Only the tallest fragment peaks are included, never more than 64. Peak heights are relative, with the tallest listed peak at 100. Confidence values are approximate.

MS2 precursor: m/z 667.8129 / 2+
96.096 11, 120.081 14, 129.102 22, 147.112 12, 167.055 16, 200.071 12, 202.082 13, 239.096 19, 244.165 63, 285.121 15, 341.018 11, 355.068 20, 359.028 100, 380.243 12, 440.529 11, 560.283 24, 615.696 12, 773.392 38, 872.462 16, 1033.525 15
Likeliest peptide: SGGTC[Carbamidomethyl]VNVGC[Carbamidomethyl]VPK
Conf.: confident
PTMs: carbamidomethylation on C5 and carbamidomethylation on C10 | Elemental formula: C53H91N17O19S2 | Error: -0.5 ppm | Share of listed intensity explained: 45% | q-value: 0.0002 | Protein match: Glutathione reductase (ASPBRDRAFT_33102, A0A1L9U9Z1) | Protein positions: 131-143 | Order not fixed by the main ion series: S1-G3, T4-C5, N7-V8, G9-V11
Labelled peaks:
129.102	y1-H2O
147.112	y1
202.082	b3
244.165	y2
285.121	b4-H2O
560.283	y5
773.392	y7
872.462	y8

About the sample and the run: The sample material stems from Aspergillus brasiliensis CBS 101740. Sample conditions: strain: CBS 101740; material: conidia; treatment: pulsed light; dose: 1.24 J/cm2. Digestion of the proteins employed trypsin. Instrument = Q Exactive HF.